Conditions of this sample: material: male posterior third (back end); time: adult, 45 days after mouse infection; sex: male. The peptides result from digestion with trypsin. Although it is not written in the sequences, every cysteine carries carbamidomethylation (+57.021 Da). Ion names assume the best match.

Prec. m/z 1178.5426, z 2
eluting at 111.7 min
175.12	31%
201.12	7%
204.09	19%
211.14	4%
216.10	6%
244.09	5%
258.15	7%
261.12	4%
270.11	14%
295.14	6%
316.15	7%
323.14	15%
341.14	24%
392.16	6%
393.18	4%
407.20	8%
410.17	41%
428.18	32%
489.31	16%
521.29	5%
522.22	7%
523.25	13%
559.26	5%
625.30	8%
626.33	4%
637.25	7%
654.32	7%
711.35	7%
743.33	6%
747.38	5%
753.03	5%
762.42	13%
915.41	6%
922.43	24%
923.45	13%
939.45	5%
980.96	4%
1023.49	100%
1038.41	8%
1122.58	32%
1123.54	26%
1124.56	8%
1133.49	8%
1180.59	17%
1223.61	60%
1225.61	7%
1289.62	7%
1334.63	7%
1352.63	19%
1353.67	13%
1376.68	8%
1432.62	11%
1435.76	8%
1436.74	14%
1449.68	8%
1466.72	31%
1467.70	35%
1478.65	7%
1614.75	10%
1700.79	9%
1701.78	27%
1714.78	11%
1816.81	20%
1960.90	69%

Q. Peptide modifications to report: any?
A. Yes. To be listed: cyclisation to pyroglutamate on the N-terminus.

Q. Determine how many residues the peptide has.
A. A total of 22 residues.

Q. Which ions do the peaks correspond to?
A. 175.12 y1, 489.31 y4, 762.42 y7, 922.43 y8, 1023.49 y9, 1122.58 y10, 1223.61 y11, 1352.63 y12, 1700.79 y15, 270.11 b3, 341.14 b4, 428.18 b5, 743.33 b8, 1133.49 b11, 1334.63 y12-18, 1449.68 y13-17, 323.14 b4-18, 410.17 b5-18, 523.25 b6-18, 201.12 int SL, 216.10 int NE-28, 244.09 int NE, 316.15 int SLD

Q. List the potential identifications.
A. (pyro)-QASASLDSFNETVTCGSESVKR (confidence 99%)

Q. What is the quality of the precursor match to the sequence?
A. m/z (calc) = 1178.5397; error = +2.5 ppm.

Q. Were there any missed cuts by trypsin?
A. The enzyme failed to cut after K21, giving a count of 1.

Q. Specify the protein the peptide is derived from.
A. Mucin-5AC-like (G4VSD6), residues 188 to 209.

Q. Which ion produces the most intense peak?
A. m/z 1023.49: y9, the last 9 residues (TCGSESVKR), charge 1+.